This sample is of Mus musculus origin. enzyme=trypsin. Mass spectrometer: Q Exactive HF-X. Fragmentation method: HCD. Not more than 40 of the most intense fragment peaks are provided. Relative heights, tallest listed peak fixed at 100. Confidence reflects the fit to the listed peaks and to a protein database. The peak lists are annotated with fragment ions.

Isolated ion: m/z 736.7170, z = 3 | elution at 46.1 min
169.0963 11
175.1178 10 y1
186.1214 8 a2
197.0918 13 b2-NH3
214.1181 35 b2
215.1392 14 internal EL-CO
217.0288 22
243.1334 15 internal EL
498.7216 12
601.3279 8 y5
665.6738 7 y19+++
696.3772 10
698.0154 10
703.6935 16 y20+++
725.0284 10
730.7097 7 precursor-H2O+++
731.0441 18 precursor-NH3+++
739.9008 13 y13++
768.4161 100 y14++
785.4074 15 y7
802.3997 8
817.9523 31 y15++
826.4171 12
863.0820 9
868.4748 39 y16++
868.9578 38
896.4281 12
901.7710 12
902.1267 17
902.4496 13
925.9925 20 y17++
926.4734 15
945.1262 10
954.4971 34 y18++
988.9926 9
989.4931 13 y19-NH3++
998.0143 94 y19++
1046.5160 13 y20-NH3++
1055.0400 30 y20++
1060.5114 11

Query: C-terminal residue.
R = arginine.

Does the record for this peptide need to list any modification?
Nope.

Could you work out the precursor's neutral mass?
Computed: 2207.129 Da. Method: (m/z − 1.00728) × 3.

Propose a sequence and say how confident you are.
VNSGDTVGSSLLRHPSPELSR
Estimated probability: 0.99